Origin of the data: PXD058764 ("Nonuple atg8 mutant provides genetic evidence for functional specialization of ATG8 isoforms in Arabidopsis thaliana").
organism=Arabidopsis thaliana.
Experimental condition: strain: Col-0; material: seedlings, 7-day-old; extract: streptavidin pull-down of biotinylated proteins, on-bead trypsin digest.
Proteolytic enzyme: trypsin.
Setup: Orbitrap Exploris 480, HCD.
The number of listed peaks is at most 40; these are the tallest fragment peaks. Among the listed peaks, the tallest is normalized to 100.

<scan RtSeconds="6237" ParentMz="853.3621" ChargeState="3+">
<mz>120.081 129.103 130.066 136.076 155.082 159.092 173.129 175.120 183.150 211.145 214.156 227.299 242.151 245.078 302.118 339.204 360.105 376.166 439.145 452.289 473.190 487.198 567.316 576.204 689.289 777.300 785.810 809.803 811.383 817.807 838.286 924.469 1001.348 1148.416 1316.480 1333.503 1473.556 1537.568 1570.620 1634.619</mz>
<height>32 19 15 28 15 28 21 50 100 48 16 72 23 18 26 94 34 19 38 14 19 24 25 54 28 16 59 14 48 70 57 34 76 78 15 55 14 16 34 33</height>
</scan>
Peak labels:
* 183.150 = a(2)
* 339.204 = b(3)
* 1148.416 = y(8)
* 1001.348 = y(7)
* 817.807 = y(13)²⁺
* 785.810 = y(13)-CH4SO²⁺
* 838.286 = y(6)
* 1333.503 = y(10)
* 576.204 = y(4)
* 175.120 = y(1)
* 811.383 = b(7)
* 211.145 = b(2)
* 439.145 = y(3)
* 924.469 = b(8)
* 360.105 = internal-DED
* 1570.620 = y(13)-CH4SO
* 1634.619 = y(13)
* 120.081 = Imm-F
* 689.289 = y(5)
* 136.076 = Imm-Y
* 302.118 = internal-PGM[+15.9949]
* 567.316 = b(5)
* 487.198 = internal-PGM[+15.9949]GQ
* 242.151 = internal-LQ
* 473.190 = internal-LDED
* 245.078 = internal-DE
* 1537.568 = y(12)
* 214.156 = internal-LQ-CO
* 155.082 = internal-PG
* 1316.480 = y(10)-NH3
* 452.289 = b(4)
* 1473.556 = y(12)-CH4SO
Interpretation: PLQLDEDLPGM[+15.9949]GQFYC[+45.9877]LHC[+45.9877]DR [fair]; else PLQLDEDLP[+15.9949]GMGQFYC[+45.9877]LHC[+45.9877]DR [speculative]
The site of the modification is ambiguous.
Measured neutral mass: 2557.064 Da